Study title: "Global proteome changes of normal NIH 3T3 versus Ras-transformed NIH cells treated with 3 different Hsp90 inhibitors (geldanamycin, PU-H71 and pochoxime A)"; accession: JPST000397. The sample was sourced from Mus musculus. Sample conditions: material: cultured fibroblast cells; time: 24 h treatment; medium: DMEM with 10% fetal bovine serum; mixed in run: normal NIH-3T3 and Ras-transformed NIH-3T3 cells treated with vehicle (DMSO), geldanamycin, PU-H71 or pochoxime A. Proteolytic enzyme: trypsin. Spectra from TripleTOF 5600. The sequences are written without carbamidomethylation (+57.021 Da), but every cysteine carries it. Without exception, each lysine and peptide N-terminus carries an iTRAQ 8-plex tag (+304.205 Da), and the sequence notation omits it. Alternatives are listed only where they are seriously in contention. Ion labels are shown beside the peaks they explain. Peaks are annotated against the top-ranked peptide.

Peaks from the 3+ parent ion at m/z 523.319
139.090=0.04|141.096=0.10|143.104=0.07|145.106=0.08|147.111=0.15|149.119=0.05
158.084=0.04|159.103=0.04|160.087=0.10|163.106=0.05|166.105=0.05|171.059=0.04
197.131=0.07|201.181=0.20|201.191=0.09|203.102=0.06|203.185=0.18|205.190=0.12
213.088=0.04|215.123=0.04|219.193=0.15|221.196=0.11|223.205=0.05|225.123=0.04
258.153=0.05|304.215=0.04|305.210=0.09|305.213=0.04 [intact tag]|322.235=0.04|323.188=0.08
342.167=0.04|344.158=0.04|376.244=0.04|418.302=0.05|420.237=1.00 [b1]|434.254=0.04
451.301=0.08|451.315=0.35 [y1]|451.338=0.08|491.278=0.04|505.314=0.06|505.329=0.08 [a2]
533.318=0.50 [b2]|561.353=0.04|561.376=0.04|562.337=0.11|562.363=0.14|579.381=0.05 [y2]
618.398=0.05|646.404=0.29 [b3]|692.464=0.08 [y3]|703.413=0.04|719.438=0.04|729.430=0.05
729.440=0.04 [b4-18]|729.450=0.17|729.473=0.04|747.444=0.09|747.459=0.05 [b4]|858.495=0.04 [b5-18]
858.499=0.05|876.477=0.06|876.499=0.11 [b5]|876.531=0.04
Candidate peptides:
* DLLTELQK - 99%
Modified residues: only the fixed ones; Molecular formula: C56[13C]14H122N16[15N]2O21; Calculated mass: 1566.9442 Da; Bonds covered: 7 of 7; Observed mass: 1566.935 Da; Order not shown by the fragments: none